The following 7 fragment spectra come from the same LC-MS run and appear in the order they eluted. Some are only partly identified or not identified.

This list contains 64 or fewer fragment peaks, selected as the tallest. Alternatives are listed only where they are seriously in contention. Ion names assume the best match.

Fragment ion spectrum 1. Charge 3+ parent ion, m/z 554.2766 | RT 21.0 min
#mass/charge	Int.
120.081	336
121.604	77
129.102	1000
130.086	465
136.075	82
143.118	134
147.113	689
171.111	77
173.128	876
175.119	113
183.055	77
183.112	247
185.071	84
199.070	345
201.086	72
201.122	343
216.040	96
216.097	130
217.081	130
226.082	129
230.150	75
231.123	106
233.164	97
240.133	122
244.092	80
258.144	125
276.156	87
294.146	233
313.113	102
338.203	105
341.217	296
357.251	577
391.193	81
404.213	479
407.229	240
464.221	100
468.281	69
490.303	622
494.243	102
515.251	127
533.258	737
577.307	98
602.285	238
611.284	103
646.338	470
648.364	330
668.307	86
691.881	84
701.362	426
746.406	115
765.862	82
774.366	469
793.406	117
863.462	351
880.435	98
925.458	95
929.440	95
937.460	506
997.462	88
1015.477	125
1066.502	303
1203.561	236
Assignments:
147.113 → y1
276.156 → y2
404.213 → y4
533.258 → y5
646.338 → y6
793.406 → y7
880.435 → y8
937.460 → y9
1066.502 → y10
1203.561 → y11
602.285 → y11++
774.366 → y14++
201.122 → b2
391.193 → b7++
1015.477 → b9
129.102 → y1-H2O
130.086 → y1-NH3
258.144 → y2-H2O
515.251 → y5-H2O
765.862 → y14-NH3++
183.112 → b2-H2O
577.307 → b5-H2O
997.462 → b9-H2O
173.128 → a2
199.070 → int SE-H2O
201.086 → int AE
217.081 → int SE
120.081 → immonium F
Sequence: LSEKHEGSFIQ[+0.9840]GAEK
Est. probability: 0.99
PTMs: deamidation on Q11
Explained intensity: 62%
Order taken from the database: E3-K4, G12-A13

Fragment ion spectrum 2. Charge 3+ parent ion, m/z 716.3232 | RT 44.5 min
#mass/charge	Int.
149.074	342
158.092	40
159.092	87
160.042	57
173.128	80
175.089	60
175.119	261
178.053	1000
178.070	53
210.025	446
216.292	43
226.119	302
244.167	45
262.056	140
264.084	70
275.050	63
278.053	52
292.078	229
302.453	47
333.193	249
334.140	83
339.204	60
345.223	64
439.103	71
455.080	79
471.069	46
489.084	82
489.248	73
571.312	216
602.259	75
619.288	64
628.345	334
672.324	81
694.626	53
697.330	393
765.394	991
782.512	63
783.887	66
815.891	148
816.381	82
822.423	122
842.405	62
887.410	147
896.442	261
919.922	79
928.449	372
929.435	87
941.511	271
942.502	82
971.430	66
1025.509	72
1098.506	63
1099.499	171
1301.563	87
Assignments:
175.119 → y1
345.223 → y3
571.312 → y5
628.345 → y6
822.423 → y7
1098.506 → y9
815.891 → y13++
928.449 → y15++
292.078 → b2
158.092 → y1-NH3
783.887 → y13-CH4SO++
896.442 → y15-CH4SO++
919.922 → y15-NH3++
264.084 → a2
339.204 → int PQL
Sequence: MC[+57.0215]PQLQQYEM[+15.9949]H[+57.0215]GPEGLR
Est. probability: 0.70

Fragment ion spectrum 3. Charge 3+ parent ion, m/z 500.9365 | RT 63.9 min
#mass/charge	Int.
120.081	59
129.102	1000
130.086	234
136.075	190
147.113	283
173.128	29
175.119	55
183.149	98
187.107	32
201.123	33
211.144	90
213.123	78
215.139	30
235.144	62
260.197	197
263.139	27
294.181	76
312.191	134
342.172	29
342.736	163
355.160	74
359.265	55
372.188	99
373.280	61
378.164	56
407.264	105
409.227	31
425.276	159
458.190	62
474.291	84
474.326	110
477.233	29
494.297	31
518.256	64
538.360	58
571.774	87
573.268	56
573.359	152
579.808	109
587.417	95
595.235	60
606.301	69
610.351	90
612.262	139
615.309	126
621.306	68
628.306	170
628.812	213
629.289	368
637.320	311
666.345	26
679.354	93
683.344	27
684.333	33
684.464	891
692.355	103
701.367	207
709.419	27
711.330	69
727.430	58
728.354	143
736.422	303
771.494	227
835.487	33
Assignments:
147.113 → y1
260.197 → y2
359.265 → y3
474.291 → y4
573.359 → y5
736.422 → y6
835.487 → y7
637.320 → y11++
701.367 → y12++
571.774 → b10++
621.306 → b11++
129.102 → y1-H2O
130.086 → y1-NH3
628.812 → y11-NH3++
211.144 → b2-NH3
378.164 → int YVD
477.233 → int VYVD
136.075 → immonium Y
Sequence: VKDLATVYVDVLK and a calcium ion in place of two protons (+37.947 Da), position not fixed by the fragments
Est. probability: 0.90

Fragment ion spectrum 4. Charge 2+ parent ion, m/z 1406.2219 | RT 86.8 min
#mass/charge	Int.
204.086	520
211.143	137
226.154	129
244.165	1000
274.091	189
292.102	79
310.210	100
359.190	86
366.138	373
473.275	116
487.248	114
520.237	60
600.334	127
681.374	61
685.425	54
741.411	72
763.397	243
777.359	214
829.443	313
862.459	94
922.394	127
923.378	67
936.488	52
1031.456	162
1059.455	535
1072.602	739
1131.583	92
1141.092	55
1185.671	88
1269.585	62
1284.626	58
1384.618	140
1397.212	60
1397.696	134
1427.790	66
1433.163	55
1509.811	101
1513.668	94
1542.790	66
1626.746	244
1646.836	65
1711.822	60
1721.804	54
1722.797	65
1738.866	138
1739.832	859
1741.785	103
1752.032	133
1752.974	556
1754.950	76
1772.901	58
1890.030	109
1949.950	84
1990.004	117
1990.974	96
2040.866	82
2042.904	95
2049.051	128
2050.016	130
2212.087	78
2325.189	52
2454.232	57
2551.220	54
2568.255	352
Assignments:
244.165 → y2
359.190 → y3
487.248 → y4
600.334 → y5
763.397 → y6
862.459 → y7
1072.602 → y9
1185.671 → y10
1427.790 → y12
1752.974 → y15
1890.030 → y16
922.394 → b8
1059.455 → b9
1269.585 → b11
1384.618 → b12
1513.668 → b13
1626.746 → b14
1739.832 → b15
1949.950 → b17
2049.051 → b18
2212.087 → b19
2325.189 → b20
2568.255 → b22
1284.626 → b22++
226.154 → y2-H2O
1131.583 → y19-H2O++
1721.804 → b15-H2O
1722.797 → b15-NH3
2551.220 → b22-NH3
1031.456 → a9
1711.822 → a15
1397.212 → precursor-H2O++
1397.696 → precursor-NH3++
211.143 → int PL
310.210 → int PLV
473.275 → int PLVY
520.237 → int YIQD
Sequence: VVSMDENFHPLN[+0.9840]ELIPLVYIQDPK
Est. probability: 0.99
PTMs: deamidation on N12
Explained intensity: 68%
Order taken from the database: V1-F8, P10-L11, P16-L17, P23-K24

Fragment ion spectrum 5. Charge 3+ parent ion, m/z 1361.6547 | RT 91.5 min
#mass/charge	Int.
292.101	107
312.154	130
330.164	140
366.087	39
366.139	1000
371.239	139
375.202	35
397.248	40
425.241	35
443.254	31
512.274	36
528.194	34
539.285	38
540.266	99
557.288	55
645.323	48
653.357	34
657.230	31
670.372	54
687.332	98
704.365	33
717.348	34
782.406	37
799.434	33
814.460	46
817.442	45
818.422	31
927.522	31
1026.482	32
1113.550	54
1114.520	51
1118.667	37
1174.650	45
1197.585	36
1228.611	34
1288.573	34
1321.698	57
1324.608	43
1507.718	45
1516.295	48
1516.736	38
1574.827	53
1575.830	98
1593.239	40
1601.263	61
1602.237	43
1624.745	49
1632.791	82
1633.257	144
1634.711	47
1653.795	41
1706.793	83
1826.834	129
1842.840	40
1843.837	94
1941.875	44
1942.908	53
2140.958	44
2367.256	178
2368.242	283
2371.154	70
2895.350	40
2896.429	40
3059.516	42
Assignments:
397.248 → y3
1113.550 → y9
1826.834 → y15
1941.875 → y16
2140.958 → y18
1633.257 → y28++
1706.793 → y29++
330.164 → b3
443.254 → b4
557.288 → b5
670.372 → b6
817.442 → b7
1026.482 → y17-H2O++
1624.745 → y28-NH3++
312.154 → b3-H2O
425.241 → b4-H2O
539.285 → b5-H2O
540.266 → b5-NH3
653.357 → b6-NH3
799.434 → b7-H2O
375.202 → int NLF
645.323 → int PATLFD
Sequence: IDTINLFPATLFDAYM[+15.9949]VAQN[+0.9840]PGEWMLSC[+57.0215]QNLNHLK picked at isotope +1
Est. probability: 0.90
PTMs: oxidation on M16, deamidation on N20 and carbamidomethylation on C28
Explained intensity: 29%
Order taken from the database: I1-T3, P8-V17, A18-Q19, P21-L26, S27-N32, H33-K35

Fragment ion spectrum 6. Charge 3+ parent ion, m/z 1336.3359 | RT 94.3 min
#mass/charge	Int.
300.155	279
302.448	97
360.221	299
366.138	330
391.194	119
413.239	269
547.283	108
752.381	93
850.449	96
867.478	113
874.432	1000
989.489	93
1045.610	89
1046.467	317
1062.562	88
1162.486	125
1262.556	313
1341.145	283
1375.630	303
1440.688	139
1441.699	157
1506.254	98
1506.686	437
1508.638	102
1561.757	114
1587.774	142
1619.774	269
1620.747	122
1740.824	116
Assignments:
391.194 → y3
547.283 → y5
874.432 → y8
1046.467 → y10
1262.556 → y12
1375.630 → y13
1506.686 → y14
1619.774 → y15
1341.145 → y25++
1740.824 → y32++
300.155 → b3
413.239 → b4
752.381 → b7-NH3
Sequence: GIEILN[+0.9840]QVQESLPELSNHASILIMLTDGDPTEGVTDR picked at isotope +1
Est. probability: 0.45
Runners-up: GIEILNQVQESLPELSN[+0.9840]HASILIMLTDGDPTEGVTDR picked at isotope +1 (0.15); GIEILNQ[+0.9840]VQ[+0.9840]ESLPELSNHASILIMLTDGDPTEGVTDR (0.10); GIEILN[+0.9840]Q[+0.9840]VQESLPELSNHASILIMLTDGDPTEGVTDR (0.10)

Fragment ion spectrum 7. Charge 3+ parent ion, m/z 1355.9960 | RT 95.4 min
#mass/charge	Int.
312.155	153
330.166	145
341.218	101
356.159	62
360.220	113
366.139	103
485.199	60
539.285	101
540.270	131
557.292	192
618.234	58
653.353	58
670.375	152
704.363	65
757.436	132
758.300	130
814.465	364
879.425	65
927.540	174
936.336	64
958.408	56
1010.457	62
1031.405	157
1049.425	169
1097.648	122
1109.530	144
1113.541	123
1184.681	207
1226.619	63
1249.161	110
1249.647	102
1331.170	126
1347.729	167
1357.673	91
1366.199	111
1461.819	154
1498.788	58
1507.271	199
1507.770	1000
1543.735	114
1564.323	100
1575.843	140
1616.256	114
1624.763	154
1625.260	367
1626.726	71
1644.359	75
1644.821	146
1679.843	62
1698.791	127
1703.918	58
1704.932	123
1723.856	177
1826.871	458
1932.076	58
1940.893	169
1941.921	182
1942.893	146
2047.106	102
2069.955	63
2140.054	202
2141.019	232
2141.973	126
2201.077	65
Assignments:
1113.541 → y9
1226.619 → y10
1357.673 → y11
1543.735 → y12
1940.893 → y16
2069.955 → y17
2141.019 → y18
1625.260 → y28++
1698.791 → y29++
330.166 → b3
557.292 → b5
670.375 → b6
1826.871 → b16
1616.256 → y28-H2O++
312.155 → b3-H2O
539.285 → b5-H2O
540.270 → b5-NH3
653.353 → b6-NH3
341.218 → int INL
Sequence: IDTINLFPATLFDAYMVAQ[+0.9840]NPGEWMLSC[+57.0215]QNLNHLK
Est. probability: 0.55
Runners-up: IDTINLFPATLFDAYMVAQN[+0.9840]PGEWMLSC[+57.0215]QNLNHLK (0.35)
Too few site-determining ions to place the modification firmly.

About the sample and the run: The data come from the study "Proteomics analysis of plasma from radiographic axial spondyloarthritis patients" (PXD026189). This one is from Homo sapiens. Conditions of this sample: material: depleted plasma; treatment: adalimumab; clinical group: axial spondyloarthritis, non-responder. Digestion protease: trypsin. Instrument | Q Exactive HF.